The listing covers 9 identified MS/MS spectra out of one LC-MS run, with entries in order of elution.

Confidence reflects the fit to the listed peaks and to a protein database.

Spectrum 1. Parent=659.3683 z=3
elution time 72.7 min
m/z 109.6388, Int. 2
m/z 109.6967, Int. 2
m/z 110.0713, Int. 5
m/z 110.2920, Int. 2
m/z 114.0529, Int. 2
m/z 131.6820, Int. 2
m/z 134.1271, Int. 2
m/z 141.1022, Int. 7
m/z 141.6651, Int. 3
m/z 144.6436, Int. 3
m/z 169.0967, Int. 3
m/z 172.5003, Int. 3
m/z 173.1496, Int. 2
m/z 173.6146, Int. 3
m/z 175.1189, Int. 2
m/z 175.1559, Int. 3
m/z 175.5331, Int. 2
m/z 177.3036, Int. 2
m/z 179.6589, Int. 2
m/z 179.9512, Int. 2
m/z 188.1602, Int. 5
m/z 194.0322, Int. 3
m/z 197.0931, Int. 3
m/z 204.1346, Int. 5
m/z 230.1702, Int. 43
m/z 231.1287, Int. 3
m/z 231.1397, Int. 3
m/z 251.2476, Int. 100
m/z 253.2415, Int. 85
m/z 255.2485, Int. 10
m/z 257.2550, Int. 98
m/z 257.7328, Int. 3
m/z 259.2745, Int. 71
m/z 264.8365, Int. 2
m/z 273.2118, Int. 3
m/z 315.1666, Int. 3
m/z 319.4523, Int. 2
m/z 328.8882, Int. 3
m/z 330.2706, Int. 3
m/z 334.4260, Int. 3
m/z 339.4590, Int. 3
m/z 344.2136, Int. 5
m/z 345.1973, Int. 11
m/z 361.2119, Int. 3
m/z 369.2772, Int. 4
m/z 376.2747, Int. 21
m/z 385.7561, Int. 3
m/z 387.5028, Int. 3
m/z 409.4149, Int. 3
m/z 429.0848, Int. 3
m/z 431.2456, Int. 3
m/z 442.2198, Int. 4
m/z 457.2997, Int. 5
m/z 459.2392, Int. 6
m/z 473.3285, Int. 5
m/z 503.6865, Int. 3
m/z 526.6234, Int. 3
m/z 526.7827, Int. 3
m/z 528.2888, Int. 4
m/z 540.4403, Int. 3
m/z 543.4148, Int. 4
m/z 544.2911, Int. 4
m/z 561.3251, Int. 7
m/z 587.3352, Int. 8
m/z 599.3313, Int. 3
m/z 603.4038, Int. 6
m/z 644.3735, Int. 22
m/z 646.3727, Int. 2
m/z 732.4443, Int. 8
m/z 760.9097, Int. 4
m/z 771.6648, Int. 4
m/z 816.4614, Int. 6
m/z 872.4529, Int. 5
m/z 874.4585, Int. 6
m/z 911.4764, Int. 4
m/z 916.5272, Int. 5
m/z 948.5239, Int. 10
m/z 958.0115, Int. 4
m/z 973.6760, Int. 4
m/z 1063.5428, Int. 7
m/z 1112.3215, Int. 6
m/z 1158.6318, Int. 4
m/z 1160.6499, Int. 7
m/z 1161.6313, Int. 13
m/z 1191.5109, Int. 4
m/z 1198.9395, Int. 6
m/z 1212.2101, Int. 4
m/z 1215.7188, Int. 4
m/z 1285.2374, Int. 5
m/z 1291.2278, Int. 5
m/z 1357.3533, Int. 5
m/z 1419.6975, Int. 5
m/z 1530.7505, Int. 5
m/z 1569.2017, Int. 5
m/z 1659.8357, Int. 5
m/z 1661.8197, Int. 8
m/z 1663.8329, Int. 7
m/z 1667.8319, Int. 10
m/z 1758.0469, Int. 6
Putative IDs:
#1 (tmt)-DNPK(tmt)DSEENLK(tmt) - good
Elemental formula: C76[13C]12H145N18[15N]3O29
Calculated monoisotopic mass: 1975.0831 Da
Precursor error: +0.0 ppm
Intensity explained: 15%
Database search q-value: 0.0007
Organism: Mytilus galloprovincialis
Fragment assignments: 230.17 is tag ion | 345.20 is b1 | 376.27 is y1 | 431.25 is y5²⁺ | 442.22 is b2-NH3 | 459.24 is b2 | 528.29 is a3 | 603.40 is y3 | 732.44 is y4 | 816.46 is y10²⁺ | 948.52 is y6 | 1063.54 is y7

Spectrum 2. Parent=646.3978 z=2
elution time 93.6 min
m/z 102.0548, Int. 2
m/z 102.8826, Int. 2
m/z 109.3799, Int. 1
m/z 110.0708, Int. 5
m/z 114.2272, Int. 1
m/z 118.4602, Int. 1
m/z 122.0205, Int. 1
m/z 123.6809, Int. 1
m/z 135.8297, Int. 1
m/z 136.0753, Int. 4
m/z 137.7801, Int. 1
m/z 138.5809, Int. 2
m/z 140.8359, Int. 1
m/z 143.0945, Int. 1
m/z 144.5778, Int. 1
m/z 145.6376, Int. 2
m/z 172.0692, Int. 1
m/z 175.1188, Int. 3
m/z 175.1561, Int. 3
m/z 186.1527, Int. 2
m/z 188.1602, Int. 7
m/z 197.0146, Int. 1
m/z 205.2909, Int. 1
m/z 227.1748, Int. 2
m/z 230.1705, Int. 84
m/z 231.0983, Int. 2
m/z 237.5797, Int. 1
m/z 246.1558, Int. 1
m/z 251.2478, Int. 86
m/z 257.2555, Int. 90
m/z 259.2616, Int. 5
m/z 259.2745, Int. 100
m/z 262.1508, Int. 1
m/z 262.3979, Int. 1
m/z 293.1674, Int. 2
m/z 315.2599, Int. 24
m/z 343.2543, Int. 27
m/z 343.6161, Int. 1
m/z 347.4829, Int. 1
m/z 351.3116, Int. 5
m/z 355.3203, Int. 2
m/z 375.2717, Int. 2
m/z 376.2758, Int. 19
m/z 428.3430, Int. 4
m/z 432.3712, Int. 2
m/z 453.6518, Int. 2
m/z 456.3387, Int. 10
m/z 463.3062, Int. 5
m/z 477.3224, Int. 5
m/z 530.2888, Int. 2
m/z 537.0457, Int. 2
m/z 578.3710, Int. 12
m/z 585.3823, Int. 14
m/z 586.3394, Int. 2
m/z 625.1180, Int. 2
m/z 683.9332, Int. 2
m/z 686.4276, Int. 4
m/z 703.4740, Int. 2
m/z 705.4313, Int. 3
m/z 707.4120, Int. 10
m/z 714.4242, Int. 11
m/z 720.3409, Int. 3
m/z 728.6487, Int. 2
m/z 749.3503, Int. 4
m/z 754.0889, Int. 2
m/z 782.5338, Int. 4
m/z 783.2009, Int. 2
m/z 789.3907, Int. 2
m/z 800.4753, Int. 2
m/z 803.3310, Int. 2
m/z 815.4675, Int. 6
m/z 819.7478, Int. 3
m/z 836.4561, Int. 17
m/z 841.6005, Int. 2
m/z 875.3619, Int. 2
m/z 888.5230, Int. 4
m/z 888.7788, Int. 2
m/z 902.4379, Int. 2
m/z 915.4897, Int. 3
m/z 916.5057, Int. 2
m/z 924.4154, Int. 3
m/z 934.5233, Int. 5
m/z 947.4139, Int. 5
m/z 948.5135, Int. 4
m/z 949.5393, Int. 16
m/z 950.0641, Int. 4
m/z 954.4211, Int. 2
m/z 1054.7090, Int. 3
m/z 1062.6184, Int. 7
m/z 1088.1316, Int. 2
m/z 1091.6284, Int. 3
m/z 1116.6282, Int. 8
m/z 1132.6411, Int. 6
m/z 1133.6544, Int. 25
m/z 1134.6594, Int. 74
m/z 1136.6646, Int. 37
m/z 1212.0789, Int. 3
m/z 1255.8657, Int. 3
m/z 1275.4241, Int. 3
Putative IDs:
#1 (tmt)-LIEETTK(tmt) - firm
Elemental formula: C52[13C]8H104N10[15N]2O18
Calculated monoisotopic mass: 1290.7801 Da
Precursor error: +0.8 ppm
Intensity explained: 30%
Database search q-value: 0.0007
Organism: Mytilus galloprovincialis
Fragment assignments: 102.05 is imm. E | 230.17 is tag ion | 315.26 is a1 | 343.25 is b1 | 376.28 is y1 | 428.34 is a2 | 456.34 is b2 | 477.32 is y2 | 578.37 is y3 | 585.38 is b3 | 686.43 is a4 | 707.41 is y4 | 714.42 is b4 | 815.47 is b5 | 836.46 is y5 | 949.54 is y6

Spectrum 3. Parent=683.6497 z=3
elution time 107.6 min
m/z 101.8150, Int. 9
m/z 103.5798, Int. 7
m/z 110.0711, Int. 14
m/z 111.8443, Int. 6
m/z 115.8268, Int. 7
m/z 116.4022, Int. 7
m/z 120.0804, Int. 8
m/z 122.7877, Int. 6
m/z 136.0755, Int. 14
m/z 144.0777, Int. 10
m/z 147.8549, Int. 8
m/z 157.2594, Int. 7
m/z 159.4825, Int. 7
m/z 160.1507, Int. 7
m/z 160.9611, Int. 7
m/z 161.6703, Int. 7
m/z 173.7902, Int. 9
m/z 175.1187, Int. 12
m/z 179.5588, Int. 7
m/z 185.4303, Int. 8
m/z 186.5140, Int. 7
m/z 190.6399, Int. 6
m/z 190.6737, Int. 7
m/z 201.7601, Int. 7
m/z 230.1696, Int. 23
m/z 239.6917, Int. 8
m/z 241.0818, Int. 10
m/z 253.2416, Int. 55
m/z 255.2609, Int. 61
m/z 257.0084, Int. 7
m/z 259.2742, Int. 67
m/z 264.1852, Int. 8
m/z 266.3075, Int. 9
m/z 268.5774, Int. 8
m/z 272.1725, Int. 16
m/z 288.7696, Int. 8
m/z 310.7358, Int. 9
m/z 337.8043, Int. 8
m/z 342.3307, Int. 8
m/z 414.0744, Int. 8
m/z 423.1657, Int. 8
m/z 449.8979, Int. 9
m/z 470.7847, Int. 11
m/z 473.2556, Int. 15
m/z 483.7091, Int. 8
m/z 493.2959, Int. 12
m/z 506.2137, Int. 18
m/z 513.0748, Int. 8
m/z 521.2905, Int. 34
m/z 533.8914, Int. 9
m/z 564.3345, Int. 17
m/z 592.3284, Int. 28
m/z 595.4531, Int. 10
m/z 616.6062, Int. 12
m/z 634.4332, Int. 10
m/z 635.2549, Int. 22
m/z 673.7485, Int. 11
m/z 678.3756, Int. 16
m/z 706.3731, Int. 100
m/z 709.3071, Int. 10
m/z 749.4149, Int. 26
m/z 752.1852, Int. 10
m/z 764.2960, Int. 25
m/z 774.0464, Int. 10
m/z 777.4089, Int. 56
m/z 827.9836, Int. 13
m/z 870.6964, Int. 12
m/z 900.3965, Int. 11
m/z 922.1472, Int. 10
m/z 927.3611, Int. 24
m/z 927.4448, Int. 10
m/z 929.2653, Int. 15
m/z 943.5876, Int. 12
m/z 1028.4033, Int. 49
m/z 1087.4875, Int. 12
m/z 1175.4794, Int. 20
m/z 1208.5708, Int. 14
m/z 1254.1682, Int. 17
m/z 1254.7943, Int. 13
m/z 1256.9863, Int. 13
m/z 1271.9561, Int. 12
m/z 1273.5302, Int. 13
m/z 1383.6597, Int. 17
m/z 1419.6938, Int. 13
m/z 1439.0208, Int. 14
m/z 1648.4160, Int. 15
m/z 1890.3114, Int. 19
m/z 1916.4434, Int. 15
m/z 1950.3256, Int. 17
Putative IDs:
#1 (tmt)-YQANAPFTYEEGC(cam)NR - firm
Elemental formula: C86[13C]4H130N23[15N]O29S
Calculated monoisotopic mass: 2047.9261 Da
Precursor error: +0.6 ppm
Intensity explained: 37%
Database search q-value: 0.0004
Organism: Mytilus galloprovincialis
Fragment assignments: 120.08 is imm. F | 136.08 is imm. Y | 175.12 is y1 | 230.17 is tag ion | 493.30 is a2 | 506.21 is y4 | 521.29 is b2 | 564.33 is a3 | 592.33 is b3 | 635.25 is y5 | 678.38 is a4 | 706.37 is b4 | 749.41 is a5 | 764.30 is y6 | 777.41 is b5 | 927.36 is y7 | 1028.40 is y8 | 1175.48 is y9

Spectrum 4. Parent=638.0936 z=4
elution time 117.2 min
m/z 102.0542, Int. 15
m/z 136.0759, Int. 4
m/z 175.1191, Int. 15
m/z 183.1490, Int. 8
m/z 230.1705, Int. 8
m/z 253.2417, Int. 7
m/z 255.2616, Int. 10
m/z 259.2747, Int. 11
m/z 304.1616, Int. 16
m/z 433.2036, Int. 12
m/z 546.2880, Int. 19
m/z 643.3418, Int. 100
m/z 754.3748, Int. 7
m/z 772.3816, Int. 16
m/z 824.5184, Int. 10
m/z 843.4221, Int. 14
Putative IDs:
#1 (tmt)-LRLPDRPGSLENEAEPLEER - good
Elemental formula: C106[13C]4H182N31[15N]O37
Calculated monoisotopic mass: 2548.3448 Da
Precursor error: +0.2 ppm
Intensity explained: 85%
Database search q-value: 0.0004
Fragment assignments: 102.05 is imm. E | 175.12 is y1 | 230.17 is tag ion | 304.16 is y2 | 433.20 is y3 | 546.29 is y4 | 643.34 is y5 | 754.37 is y6-H2O | 772.38 is y6 | 824.52 is b5 | 843.42 is y7

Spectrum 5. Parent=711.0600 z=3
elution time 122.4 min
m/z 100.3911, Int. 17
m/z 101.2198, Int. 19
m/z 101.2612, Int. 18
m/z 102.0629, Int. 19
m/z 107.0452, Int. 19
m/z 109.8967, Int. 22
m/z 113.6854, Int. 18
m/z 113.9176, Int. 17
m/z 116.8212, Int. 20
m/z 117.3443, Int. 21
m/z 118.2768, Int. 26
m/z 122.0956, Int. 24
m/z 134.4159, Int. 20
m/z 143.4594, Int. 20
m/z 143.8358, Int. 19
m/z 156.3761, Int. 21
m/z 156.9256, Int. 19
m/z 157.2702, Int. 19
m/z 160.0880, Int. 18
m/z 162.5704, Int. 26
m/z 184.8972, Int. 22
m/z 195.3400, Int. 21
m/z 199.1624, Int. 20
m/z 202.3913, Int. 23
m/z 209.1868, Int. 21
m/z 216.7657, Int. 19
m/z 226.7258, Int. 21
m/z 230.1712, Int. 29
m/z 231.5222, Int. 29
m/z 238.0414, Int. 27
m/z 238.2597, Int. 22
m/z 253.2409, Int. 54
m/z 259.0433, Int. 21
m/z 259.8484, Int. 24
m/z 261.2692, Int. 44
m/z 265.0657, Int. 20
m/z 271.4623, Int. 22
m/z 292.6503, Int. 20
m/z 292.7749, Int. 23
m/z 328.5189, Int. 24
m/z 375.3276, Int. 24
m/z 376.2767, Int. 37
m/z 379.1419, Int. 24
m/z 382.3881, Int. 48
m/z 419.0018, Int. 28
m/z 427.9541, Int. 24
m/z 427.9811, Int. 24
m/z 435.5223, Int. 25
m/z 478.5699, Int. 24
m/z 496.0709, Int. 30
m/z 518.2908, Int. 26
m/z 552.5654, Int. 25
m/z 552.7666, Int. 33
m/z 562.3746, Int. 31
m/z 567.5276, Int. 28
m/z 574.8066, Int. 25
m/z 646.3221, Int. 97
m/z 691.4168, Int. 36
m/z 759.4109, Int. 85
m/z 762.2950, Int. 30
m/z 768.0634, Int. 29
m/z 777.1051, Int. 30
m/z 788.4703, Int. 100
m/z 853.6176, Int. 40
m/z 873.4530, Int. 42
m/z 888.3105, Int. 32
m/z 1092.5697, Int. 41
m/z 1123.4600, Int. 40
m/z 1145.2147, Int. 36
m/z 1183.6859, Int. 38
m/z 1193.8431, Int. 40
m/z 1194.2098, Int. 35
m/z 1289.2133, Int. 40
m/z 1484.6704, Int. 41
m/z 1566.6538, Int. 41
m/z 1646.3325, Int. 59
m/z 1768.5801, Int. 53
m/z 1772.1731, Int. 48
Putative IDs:
#1 (tmt)-SEEAINNSIGVPESVK(tmt) - good
Elemental formula: C86[13C]8H157N21[15N]2O32
Calculated monoisotopic mass: 2130.1574 Da
Precursor error: +0.4 ppm
Intensity explained: 19%
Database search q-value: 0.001
Organism: Mytilus galloprovincialis
Fragment assignments: 230.17 is tag ion | 376.28 is y1 | 562.37 is y3 | 646.32 is b4 | 691.42 is y4 | 759.41 is b5 | 788.47 is y5 | 873.45 is b6

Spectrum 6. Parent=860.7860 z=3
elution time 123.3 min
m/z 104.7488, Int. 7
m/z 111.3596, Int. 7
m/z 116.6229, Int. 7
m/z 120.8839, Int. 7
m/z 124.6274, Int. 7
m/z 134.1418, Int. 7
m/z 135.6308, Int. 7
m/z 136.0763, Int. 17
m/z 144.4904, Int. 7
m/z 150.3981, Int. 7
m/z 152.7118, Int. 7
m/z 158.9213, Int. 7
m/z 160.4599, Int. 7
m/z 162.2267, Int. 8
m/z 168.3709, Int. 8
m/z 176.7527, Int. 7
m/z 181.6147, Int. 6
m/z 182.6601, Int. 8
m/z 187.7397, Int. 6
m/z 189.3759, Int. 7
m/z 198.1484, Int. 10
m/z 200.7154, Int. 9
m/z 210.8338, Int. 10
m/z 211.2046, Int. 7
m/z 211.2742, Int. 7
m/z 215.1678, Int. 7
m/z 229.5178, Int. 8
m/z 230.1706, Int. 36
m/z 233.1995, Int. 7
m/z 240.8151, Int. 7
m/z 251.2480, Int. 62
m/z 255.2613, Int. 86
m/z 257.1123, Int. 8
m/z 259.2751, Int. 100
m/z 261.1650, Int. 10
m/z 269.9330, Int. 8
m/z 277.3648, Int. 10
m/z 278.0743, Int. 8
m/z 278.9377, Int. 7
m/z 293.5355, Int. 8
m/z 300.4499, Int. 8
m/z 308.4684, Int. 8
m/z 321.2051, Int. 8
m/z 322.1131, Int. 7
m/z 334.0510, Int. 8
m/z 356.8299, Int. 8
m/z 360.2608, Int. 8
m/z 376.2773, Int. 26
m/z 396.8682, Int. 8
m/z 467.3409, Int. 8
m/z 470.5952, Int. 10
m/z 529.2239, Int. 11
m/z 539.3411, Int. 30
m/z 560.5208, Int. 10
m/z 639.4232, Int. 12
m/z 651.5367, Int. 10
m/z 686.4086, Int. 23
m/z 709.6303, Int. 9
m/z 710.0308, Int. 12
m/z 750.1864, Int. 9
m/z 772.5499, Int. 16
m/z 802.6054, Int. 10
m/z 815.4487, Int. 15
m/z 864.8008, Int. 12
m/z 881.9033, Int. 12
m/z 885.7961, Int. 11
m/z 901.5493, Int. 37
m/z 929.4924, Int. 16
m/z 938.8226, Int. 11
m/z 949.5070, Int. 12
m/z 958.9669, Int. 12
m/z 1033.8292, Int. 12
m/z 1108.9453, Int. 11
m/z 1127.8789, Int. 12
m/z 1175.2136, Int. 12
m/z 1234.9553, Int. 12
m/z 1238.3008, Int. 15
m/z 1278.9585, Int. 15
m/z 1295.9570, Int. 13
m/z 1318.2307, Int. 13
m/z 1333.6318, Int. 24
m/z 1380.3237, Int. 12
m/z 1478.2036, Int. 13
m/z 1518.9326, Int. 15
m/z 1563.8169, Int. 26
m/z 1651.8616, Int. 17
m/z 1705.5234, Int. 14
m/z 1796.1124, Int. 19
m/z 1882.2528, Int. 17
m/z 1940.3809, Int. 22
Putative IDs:
#1 (tmt)-K(tmt)QADITDEEYNEFYK(tmt) - good
Elemental formula: C108[13C]12H181N22[15N]3O37
Calculated monoisotopic mass: 2579.3364 Da
Precursor error: -0.1 ppm
Intensity explained: 19%
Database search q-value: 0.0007
Organism: Mytilus galloprovincialis
Fragment assignments: 136.08 is imm. Y | 230.17 is tag ion | 376.28 is y1 | 539.34 is y2 | 686.41 is y3 | 815.45 is y4 | 901.55 is b4 | 929.49 is y5 | 1333.63 is y8-NH3 | 1651.86 is b10

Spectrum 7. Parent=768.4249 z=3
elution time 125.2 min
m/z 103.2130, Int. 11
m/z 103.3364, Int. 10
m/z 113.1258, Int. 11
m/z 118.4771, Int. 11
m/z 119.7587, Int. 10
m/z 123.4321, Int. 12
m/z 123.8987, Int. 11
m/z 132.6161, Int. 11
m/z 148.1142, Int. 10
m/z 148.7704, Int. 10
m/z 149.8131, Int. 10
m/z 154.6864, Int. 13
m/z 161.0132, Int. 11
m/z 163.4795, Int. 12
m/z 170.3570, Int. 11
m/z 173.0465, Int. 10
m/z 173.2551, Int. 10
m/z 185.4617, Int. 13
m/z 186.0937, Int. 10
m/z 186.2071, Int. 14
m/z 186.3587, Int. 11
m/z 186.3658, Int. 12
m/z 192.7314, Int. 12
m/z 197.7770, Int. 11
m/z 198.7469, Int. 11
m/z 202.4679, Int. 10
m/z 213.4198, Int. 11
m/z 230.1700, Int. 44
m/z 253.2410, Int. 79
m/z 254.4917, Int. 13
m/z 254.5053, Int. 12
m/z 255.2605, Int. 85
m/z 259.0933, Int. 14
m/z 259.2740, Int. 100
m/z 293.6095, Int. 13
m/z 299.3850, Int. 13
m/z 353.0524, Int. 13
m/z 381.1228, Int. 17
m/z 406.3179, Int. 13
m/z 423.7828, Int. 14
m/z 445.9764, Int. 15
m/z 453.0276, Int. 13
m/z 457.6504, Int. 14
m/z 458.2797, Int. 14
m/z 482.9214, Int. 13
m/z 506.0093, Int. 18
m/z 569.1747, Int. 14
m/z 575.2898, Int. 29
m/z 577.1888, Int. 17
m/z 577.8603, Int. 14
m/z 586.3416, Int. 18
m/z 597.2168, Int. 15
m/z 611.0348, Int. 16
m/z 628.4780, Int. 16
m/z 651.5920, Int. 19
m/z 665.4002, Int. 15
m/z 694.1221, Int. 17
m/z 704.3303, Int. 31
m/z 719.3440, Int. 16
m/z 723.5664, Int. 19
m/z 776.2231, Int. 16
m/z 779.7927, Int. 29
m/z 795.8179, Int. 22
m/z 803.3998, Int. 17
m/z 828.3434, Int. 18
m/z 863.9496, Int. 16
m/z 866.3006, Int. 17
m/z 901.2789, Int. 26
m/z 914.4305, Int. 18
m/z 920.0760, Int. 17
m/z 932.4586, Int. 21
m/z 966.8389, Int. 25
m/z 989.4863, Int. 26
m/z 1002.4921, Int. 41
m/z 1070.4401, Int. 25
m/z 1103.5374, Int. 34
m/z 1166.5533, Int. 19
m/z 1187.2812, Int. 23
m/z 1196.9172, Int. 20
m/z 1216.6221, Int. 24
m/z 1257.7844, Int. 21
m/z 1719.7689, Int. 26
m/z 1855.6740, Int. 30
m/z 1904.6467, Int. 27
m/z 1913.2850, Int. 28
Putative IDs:
#1 (tmt)-K(tmt)IEEELTAQVEQANSR - good
Elemental formula: C92[13C]8H169N25[15N]2O34
Calculated monoisotopic mass: 2302.2534 Da
Precursor error: -0.2 ppm
Intensity explained: 14%
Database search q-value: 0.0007
Organism: Mytilus galloprovincialis
Fragment assignments: 230.17 is tag ion | 575.29 is y5 | 704.33 is y6 | 803.40 is y7 | 914.43 is y8-NH3 | 1002.49 is y9 | 1103.54 is y10 | 1216.62 is y11

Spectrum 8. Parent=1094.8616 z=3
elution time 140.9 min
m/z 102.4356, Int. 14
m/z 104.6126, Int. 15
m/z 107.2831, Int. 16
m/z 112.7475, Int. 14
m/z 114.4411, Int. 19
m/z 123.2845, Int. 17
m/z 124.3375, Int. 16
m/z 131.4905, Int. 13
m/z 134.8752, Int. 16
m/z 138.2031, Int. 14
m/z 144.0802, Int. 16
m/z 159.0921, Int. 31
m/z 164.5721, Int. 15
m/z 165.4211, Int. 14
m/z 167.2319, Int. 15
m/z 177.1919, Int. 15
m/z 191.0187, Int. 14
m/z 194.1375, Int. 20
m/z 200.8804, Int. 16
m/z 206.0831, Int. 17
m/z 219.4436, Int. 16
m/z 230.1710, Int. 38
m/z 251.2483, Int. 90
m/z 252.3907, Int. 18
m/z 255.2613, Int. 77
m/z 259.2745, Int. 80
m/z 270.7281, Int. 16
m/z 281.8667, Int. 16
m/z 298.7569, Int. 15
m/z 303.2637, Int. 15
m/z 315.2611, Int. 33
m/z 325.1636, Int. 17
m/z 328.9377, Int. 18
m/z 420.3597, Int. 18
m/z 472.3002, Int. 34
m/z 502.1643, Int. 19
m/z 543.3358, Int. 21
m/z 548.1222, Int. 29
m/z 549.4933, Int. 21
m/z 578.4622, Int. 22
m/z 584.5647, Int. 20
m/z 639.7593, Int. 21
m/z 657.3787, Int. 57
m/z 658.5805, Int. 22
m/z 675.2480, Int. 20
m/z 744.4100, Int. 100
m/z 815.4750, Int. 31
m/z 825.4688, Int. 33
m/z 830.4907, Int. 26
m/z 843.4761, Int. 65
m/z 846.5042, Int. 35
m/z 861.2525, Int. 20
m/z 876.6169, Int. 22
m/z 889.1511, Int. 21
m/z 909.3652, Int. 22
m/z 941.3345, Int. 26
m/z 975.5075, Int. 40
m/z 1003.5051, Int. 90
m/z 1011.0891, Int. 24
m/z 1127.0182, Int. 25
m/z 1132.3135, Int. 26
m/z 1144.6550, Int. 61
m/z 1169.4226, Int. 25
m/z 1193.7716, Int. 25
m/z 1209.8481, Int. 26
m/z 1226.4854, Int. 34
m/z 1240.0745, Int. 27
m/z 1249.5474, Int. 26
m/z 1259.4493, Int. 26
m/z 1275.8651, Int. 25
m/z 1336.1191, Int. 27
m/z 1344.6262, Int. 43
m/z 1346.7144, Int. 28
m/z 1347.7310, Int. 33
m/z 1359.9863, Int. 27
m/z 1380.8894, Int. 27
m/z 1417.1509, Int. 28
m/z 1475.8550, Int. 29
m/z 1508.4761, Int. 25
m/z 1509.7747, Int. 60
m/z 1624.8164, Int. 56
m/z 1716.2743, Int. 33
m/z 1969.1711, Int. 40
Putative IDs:
#1 (tmt)-IEANSVC(cam)PEDWQDYSDANINK(tmt)AER - firm
Elemental formula: C134[13C]8H218N36[15N]2O49S
Calculated monoisotopic mass: 3281.5665 Da
Precursor error: -1.1 ppm
Intensity explained: 34%
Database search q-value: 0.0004
Organism: Mytilus galloprovincialis
Fragment assignments: 159.09 is imm. W | 230.17 is tag ion | 315.26 is a1 | 472.30 is b2 | 543.34 is b3 | 657.38 is b4 | 744.41 is b5 | 825.47 is b6-H2O | 843.48 is b6 | 846.50 is y5 | 975.51 is a7 | 1003.51 is b7 | 1144.66 is y8 | 1344.63 is b10 | 1346.71 is y10 | 1509.77 is y11 | 1624.82 is y12

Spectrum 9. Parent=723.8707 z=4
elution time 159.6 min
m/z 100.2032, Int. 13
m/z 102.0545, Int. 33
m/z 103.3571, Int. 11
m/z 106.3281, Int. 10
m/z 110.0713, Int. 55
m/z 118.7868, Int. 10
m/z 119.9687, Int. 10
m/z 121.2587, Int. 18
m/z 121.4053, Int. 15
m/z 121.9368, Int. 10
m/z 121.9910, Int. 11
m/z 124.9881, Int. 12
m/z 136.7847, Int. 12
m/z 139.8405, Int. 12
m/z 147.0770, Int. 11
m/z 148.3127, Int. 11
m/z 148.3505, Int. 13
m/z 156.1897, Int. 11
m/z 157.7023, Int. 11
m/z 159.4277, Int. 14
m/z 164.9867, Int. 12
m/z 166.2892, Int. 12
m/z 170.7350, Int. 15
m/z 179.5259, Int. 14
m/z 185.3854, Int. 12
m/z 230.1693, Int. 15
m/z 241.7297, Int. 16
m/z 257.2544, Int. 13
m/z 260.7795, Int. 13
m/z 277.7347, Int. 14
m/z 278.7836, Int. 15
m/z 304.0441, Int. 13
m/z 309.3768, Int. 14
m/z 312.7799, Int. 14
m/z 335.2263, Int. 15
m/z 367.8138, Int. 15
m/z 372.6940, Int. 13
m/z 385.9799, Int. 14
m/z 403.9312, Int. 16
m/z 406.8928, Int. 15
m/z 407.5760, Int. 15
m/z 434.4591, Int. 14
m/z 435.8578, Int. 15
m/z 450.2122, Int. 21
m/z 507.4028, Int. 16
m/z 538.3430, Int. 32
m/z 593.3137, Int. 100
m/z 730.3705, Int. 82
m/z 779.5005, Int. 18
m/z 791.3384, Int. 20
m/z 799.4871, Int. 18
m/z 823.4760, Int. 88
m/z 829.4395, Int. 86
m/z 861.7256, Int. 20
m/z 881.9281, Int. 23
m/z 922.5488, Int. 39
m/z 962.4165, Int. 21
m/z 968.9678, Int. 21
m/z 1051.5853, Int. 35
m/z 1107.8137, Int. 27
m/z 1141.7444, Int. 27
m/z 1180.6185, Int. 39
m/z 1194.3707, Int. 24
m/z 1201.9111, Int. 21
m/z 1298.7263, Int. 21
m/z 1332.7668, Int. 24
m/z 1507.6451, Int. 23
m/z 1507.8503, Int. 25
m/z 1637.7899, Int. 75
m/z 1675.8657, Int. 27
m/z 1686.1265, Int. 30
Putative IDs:
#1 (tmt)-TFDHVPSEIGAEEAEEVGVEHLLR - good
Elemental formula: C124[13C]4H199N32[15N]O43
Calculated monoisotopic mass: 2891.4504 Da
Precursor error: +1.1 ppm
Intensity explained: 42%
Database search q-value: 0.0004
Organism: Mytilus galloprovincialis
Fragment assignments: 102.05 is imm. E | 110.07 is imm. H | 230.17 is tag ion | 538.34 is y4 | 593.31 is b3 | 730.37 is b4 | 823.48 is y7 | 829.44 is b5 | 922.55 is y8 | 1051.59 is y9 | 1180.62 is y10 | 1637.79 is y15

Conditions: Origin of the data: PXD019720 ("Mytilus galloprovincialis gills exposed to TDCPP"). The sample was prepared from Mytilus galloprovincialis. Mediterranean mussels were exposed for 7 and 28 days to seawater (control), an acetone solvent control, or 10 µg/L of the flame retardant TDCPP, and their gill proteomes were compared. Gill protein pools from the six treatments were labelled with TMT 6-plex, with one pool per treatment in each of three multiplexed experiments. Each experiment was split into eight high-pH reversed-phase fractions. Sample details: run type: fraction series; material: gills; mixed conditions: control, solvent control (acetone) and TDCPP 10 µg/L at 7 and 28 days; extract: high pH reversed-phase peptide fraction; fraction: fraction 3. The peptides result from digestion with trypsin. The instrument in this experiment was LTQ Orbitrap Elite.